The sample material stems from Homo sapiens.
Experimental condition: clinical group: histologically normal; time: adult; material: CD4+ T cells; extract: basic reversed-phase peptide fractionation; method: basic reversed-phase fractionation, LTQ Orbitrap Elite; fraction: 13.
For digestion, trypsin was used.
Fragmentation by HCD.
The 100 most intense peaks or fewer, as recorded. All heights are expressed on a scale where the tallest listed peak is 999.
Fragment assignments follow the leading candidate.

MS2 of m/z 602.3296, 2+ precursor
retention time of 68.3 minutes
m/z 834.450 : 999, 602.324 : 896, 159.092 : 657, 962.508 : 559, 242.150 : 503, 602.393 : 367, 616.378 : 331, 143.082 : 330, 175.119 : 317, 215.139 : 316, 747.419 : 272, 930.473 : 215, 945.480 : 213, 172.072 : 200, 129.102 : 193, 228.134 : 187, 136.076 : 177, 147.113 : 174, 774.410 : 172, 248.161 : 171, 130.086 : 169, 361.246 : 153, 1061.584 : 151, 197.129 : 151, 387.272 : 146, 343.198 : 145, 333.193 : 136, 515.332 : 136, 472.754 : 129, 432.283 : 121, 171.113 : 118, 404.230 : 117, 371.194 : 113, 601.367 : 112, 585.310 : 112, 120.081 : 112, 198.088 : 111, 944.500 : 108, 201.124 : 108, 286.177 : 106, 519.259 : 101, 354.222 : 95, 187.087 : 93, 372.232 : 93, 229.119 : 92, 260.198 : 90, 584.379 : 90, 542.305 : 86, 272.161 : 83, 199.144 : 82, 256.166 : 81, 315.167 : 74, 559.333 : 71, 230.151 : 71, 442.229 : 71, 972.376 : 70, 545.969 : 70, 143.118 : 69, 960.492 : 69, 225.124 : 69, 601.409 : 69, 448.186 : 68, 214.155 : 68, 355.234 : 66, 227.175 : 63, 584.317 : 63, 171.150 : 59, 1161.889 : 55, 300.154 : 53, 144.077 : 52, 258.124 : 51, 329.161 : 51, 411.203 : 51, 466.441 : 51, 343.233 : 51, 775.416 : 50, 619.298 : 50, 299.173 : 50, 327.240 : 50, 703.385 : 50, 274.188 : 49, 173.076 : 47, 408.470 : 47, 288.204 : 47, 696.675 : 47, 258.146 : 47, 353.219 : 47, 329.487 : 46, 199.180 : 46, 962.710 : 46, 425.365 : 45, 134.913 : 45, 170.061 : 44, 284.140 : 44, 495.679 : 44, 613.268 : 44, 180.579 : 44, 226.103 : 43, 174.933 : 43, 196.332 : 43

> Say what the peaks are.
175.119 y1, 274.188 y2, 387.272 y3, 515.332 y4, 616.378 y5, 747.419 y6, 834.450 y7, 962.508 y8, 1061.584 y9, 143.082 b1, 242.150 b2, 930.473 b8, 944.500 y8-18, 945.480 y8-17, 472.754 y8-18^2, 214.155 a2, 315.167 int VQS, 343.198 int TQL, 448.186 int QSMT

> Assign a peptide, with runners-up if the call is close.
[Carbamyl]-VVQSMTQLVR
Certainty: 99%

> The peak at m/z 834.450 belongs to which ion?
For m/z 834.450, the assignment is y7: the last 7 residues (SMTQLVR), charge 1+.

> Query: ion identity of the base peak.
The peak at m/z 834.450 is y7: the last 7 residues (SMTQLVR), charge 1+.